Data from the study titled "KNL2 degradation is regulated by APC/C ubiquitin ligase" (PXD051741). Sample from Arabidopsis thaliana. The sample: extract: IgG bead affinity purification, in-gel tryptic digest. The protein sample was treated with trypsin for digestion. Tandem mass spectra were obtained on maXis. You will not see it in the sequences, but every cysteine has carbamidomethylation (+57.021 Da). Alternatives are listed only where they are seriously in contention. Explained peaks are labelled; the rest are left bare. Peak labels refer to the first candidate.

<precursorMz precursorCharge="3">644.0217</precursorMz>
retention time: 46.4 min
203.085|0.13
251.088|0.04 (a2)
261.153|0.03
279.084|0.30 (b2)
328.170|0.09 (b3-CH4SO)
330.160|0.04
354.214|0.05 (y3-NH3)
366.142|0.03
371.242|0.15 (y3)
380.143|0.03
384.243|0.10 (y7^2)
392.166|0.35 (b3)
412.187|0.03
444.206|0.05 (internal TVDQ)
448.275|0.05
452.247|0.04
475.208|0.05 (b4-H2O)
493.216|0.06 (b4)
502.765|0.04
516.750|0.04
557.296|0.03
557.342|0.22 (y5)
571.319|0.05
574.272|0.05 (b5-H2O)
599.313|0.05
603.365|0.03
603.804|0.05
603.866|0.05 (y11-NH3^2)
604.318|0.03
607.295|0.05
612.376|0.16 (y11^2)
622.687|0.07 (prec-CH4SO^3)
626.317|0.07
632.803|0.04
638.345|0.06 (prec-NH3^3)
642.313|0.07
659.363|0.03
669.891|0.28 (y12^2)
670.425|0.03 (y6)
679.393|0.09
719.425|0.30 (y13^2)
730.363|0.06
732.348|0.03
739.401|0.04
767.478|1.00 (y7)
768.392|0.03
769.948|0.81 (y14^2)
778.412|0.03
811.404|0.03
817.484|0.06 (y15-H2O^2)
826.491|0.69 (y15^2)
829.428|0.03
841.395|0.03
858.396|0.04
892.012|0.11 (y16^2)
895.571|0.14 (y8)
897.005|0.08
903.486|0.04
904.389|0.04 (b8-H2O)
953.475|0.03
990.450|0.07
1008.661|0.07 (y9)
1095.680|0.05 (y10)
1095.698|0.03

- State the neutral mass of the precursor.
  The calculation (m/z − 1.00728) × 3 returns 1929.043 Da.

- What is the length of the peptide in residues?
  Peptide length = 17 residues.

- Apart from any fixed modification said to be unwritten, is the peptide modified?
  Yes, it carries oxidation on M1.

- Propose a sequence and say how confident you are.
  M[+15.9949]MLTVDQSLKPISVPVR
Certainty: high, 90%
Lower-ranked matches: MM[+15.9949]LTVDQSLKPISVPVR [very low, 5%]
Too few site-determining ions to place the modification firmly.

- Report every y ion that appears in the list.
  y3, y5, y6, y7, y8, y9, y10, y11, y12, y13, y14, y15 and y16.

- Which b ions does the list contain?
  b2, b3 and b4.